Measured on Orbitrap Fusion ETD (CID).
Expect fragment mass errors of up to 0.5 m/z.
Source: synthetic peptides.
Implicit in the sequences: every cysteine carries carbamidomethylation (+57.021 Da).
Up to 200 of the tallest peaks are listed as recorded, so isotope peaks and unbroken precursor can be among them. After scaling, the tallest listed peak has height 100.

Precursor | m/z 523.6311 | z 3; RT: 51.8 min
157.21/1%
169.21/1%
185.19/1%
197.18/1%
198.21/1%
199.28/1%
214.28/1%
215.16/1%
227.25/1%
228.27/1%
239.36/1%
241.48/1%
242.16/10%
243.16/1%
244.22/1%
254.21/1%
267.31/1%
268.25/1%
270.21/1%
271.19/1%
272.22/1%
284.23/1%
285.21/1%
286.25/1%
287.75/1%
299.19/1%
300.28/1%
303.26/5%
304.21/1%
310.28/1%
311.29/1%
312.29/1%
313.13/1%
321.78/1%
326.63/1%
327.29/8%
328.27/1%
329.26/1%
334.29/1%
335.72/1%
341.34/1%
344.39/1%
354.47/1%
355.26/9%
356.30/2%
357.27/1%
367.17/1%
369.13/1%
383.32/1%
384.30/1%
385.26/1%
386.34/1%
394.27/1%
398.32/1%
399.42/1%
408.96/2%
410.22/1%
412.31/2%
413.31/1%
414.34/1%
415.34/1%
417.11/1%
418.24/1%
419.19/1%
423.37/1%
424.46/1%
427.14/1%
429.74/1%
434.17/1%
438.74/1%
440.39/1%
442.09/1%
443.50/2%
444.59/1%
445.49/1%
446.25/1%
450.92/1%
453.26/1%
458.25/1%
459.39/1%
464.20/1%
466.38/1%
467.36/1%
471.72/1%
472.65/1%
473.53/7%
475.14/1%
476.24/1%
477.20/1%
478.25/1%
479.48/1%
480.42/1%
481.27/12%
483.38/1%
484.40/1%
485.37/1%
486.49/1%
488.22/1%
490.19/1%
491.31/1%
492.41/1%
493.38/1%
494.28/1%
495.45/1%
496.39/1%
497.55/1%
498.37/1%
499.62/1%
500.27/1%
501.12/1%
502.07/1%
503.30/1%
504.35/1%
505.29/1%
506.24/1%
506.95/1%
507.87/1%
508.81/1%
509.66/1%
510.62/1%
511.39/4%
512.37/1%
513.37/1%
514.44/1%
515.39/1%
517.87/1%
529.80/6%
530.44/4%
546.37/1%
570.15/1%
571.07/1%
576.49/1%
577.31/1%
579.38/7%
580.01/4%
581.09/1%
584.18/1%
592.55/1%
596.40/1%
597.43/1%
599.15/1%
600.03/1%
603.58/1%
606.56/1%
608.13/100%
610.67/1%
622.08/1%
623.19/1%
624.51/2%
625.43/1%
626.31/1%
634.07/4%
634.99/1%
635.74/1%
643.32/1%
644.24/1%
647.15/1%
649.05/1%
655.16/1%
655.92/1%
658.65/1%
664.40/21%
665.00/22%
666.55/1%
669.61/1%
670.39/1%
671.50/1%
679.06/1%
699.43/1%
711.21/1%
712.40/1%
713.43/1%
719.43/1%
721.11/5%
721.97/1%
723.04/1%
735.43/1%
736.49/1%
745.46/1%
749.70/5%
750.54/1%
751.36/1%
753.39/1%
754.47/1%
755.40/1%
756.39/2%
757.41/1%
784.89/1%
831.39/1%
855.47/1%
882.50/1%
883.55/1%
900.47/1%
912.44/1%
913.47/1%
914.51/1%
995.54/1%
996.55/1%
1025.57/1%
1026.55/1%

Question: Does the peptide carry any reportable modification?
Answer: No, there is none to report.

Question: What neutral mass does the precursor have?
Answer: The value is 1567.871 Da, the product of (m/z − 1.00728) and 3.

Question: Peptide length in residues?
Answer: It contains 14 residues.

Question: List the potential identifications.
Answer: AGLLGVLEELRDQR [99%]

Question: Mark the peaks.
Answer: 303.26 = y2 | 473.53 = y7++ | 529.80 = y8++ | 579.38 = y9++ | 608.13 = y10++ | 664.40 = y11++ | 721.11 = y12++ | 481.27 = y12+++ | 749.70 = y13++ | 242.16 = b3 | 355.26 = b4 | 412.31 = b5 | 511.39 = b6 | 624.51 = b7 | 634.07 = b12++ | 327.29 = a4 | 356.30 = b4 13C | 413.31 = b5 13C | 512.37 = b6 13C | 625.43 = b7 13C